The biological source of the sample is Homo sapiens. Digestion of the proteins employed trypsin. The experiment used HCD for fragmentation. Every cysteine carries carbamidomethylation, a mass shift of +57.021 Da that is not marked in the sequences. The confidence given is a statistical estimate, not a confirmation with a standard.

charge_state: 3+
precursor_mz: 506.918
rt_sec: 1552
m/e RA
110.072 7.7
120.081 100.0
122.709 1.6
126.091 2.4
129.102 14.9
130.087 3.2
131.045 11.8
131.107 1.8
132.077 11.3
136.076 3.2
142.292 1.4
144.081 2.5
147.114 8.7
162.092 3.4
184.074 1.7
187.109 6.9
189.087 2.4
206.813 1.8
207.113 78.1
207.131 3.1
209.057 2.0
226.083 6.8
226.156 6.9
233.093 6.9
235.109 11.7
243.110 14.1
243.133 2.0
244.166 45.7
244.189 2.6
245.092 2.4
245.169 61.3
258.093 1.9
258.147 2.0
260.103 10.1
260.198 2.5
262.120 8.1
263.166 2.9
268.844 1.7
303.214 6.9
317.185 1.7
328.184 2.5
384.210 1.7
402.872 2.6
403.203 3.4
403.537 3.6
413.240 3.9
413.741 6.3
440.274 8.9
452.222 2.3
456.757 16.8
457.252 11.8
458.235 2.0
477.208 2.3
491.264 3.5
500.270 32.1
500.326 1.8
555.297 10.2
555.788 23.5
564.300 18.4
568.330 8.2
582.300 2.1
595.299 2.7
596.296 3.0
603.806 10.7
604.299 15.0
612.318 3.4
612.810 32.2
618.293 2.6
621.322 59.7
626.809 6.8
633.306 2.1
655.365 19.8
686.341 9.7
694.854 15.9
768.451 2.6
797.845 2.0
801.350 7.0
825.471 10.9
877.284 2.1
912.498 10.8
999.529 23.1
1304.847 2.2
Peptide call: [+43.0058]-SFNQSSGLSQHRK, probability 0.99
PTMs: carbamylation on the N-terminus
Elemental formula: C62H99N23O22
Share of listed intensity explained: 57%
From protein: Zinc finger protein 70 (ZNF70, Q9UC06)
Residues: 260-272
Fragment assignments: 110.07 (imm. H), 120.08 (imm. F), 129.10 (y1-H2O+), 130.09 (y1-NH3+), 131.05 (b1+), 147.11 (y1+), 243.11 (NQ internal), 258.15 (SGL internal), 260.10 (b2-H2O+), 262.12 (FN internal), 303.21 (y2+), 328.18 (y5++), 413.24 (y7++), 440.27 (y3+), 456.76 (y8++), 477.21 (FNQS internal), 491.26 (y9-H2O++), 500.27 (y9++), 555.30 (y10-H2O++), 555.79 (y10-NH3++), 564.30 (y10++), 568.33 (y4+), 612.32 (y11-H2O++), 612.81 (y11-NH3++), 621.32 (y11++), 655.37 (y5+), 686.34 (y12-NH3++), 694.85 (y12++), 768.45 (y6+), 825.47 (y7+), 912.50 (y8+), 999.53 (y9+)